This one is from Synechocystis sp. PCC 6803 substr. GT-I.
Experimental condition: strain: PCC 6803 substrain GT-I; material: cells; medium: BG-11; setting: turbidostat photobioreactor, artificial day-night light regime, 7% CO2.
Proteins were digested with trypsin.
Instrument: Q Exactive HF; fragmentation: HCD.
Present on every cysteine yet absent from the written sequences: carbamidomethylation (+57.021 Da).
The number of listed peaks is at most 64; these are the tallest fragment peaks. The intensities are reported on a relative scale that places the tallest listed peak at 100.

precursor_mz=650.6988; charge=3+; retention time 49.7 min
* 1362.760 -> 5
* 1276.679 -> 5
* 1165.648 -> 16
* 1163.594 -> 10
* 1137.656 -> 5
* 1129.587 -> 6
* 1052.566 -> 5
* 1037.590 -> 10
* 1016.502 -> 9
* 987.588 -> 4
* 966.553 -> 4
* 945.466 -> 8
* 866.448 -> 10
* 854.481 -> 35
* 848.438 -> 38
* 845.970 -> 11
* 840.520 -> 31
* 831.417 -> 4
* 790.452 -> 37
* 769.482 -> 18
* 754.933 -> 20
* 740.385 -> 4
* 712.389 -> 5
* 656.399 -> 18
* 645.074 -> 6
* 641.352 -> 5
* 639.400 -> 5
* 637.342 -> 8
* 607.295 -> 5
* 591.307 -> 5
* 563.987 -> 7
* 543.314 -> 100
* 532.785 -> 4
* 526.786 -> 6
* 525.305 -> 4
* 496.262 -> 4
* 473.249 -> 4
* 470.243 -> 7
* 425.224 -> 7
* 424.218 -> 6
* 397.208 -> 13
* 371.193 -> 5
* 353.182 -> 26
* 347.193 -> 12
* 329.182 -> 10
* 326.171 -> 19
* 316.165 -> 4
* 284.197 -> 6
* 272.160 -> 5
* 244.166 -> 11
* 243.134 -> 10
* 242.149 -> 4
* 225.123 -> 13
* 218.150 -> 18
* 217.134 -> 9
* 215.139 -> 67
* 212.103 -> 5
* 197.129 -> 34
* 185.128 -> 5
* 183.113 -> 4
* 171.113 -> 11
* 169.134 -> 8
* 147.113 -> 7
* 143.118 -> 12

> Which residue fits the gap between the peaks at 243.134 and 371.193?
The match is glutamine (Q): gap 128.059, residue mass 128.059.

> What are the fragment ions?
y1 +K 147.113
y2 +A 218.150
y3 +E 347.193
y5 +PV 543.314
y5^2 272.160
y6 +I 656.399
y7 +L 769.482
y8 +A 840.520
y9 +F 987.588
y14^2 754.933
y15^2 +A 790.452
y16^2 +Q 854.481
b2 +EI 243.134
b3 +Q 371.193
b8 866.448
b11^2 +PFA 591.307
y3-H2O 329.182
y5-H2O 525.305
y16-NH3^2 845.970
b2-H2O 225.123
b3-H2O 353.182
b4-H2O 424.218
b6-H2O 637.342
b8-H2O 848.438
b9-H2O^2 473.249
b11-H2O 1163.594
b12-H2O 1276.679
a2 215.139
int. PV-CO 169.134
int. AL 185.128
int. PV 197.129
int. PN 212.103
int. IQ 242.149
int. PFA 316.165
int. PVE 326.171
int. PVEA 397.208
int. GRPN 425.224

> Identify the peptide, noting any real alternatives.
{"EIQAGRPNPFALIPVEAK": "99%"}
Probably co-isolated: AVLADWEASIPK/2 at m/z 650.35, with b2 171.113, y2 244.166, b3 284.197, y8 945.466, y9 1016.502, y10 1129.587